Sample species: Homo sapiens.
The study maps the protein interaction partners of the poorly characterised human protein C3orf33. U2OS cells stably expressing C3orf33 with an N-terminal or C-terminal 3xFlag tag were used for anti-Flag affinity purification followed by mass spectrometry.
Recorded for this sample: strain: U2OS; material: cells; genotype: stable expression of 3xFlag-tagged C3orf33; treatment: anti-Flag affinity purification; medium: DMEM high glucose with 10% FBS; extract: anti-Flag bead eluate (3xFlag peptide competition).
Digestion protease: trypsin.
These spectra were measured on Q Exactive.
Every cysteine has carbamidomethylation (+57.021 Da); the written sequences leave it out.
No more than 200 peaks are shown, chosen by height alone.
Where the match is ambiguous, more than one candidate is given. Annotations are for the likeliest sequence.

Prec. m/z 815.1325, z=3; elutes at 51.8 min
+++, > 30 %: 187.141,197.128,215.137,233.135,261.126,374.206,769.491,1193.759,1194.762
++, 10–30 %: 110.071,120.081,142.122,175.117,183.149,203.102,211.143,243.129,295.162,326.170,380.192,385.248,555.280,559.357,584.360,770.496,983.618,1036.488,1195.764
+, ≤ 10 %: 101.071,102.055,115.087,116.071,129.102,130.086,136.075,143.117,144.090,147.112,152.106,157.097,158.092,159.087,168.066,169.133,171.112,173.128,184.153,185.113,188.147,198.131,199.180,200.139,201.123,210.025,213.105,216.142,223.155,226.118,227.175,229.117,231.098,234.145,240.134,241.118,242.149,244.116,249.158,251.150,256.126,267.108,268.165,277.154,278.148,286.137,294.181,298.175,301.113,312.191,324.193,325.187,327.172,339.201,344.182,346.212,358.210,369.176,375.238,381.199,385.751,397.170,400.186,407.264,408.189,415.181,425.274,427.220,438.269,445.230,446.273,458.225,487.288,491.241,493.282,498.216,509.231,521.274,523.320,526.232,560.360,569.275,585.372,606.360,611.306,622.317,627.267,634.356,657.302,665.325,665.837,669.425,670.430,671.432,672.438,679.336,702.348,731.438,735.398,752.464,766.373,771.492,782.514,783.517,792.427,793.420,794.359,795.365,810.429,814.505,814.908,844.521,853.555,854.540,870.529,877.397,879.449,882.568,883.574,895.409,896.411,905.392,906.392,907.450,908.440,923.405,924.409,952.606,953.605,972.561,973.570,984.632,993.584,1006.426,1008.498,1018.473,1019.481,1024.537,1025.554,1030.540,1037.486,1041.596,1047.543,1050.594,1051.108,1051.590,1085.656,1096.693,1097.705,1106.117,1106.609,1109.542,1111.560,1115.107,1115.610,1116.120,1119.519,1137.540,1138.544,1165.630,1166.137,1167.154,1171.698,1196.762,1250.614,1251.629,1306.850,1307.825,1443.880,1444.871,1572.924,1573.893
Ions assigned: y1 +R 175.117, y3 +SL 375.238, y4 +A 446.273, y5 +I 559.357, y6 +I 672.438, y7 +P 769.491, y7 2+ 385.248, y8 +L 882.568, y9 +T 983.618, y10 +I 1096.693, y11 +P 1193.759, y12 +I 1306.850, y13 +H 1443.880, y14 +E 1572.924, y19 2+ 1050.594, y20 2+ +E 1115.107, y21 2+ +T 1165.630, b2 +IT 215.137, b3 +E 344.182, b10 1137.540, b10 2+ 569.275, b11 +I 1250.614, y1-NH3 158.092, y3-NH3 358.210, y7-NH3 752.464, y19-H2O 2+ 1041.596, y20-H2O 2+ 1106.117, b2-H2O 197.128, b3-H2O 326.170, b5-H2O 498.216, b6-H2O 611.306, b10-H2O 1119.519, b12-H2O 2+ 665.325, b12-NH3 2+ 665.837, a2 187.141, a10 1109.542, int(N(+0.98)GL) 286.137, int(PIT-H2O) 294.181, int(PIT) 312.191, int(IEH) 380.192, int(EN(+0.98)GL) 415.181, int(IPIT) 425.274, int(EIEH) 509.231, immonium E 102.055, immonium H 110.071, a2 M+1 188.147, b2-H2O M+1 198.131, b2 M+1 216.142, b3-H2O M+1 327.172, int(IEH) M+1 381.199, y7 2+ M+1 385.751, y5 M+1 560.360, y7 M+1 770.496, y8 M+1 883.574, y20-H2O 2+ M+1 1106.609, y20 2+ M+1 1115.610, y20 2+ M+2 1116.120, b10 M+1 1138.544, y21 2+ M+1 1166.137, y11 M+1 1194.762, y11 M+2 1195.764, y11 M+3 1196.762
ID: ITEN(+0.98)GLEIEHIPITLPIIASLR (possible, 60%)
Neutral mass: 2442.376 Da